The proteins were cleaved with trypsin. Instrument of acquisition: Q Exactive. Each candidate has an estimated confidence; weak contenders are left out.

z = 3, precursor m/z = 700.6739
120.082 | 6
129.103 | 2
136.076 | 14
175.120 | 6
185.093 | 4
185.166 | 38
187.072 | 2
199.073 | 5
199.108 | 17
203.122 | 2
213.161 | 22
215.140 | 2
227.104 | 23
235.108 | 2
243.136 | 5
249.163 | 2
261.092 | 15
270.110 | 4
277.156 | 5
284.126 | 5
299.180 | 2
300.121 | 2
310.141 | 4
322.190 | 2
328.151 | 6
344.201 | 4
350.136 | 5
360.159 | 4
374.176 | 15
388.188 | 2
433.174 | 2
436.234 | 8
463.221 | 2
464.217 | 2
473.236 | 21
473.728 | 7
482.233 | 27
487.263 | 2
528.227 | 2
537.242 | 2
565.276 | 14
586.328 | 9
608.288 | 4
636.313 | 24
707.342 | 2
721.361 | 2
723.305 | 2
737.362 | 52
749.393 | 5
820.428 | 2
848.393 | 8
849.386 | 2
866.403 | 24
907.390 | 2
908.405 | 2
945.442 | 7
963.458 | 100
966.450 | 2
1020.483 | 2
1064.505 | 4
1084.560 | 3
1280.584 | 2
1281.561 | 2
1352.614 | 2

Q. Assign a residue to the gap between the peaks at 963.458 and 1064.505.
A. The gap amounts to 101.047; the matching residue is threonine (T) at residue mass 101.048.

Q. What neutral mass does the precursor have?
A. With 1.00728 as the proton mass, (m/z − 1.00728) × 3 = 2099.000 Da.

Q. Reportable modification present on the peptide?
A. Negative.

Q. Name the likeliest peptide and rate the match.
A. IVMELYADTTPETAENFR
Confidence in the match: secure
Could also be: nothing close

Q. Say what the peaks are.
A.
963.458	y8
737.362	y6
185.166	a2
482.233	y8^2
866.403	y7
636.313	y5
227.104	internal PE
213.161	b2
199.108	internal TP
374.176	internal MEL
261.092	internal ME
565.276	y4
136.076	imm Y
586.328	b5
436.234	y3
848.393	y7-H2O
945.442	y8-H2O
175.120	y1
120.082	imm F
328.151	internal TPE
350.136	internal YAD
749.393	b6
277.156	internal LY
243.136	internal EL
360.159	internal VME
1064.505	y9
344.201	b3
310.141	internal TPE-H2O
820.428	b7
322.190	y2
187.072	internal AD
537.242	internal MELY
235.108	internal YA
249.163	internal LY-CO
215.140	internal EL-CO
463.221	internal LYAD
849.386	y7-NH3
1280.584	y11

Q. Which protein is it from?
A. Peptidyl-prolyl cis-trans isomerase CYP19-1 (CYP19-1, Q38900), residues 21 to 38.

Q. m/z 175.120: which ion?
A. The identity of the m/z 175.120 peak is y1: the last residue (R), charge 1+.

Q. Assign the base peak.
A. m/z 963.458 is labelled y8, which refers to the last 8 residues (PETAENFR), charge 1+.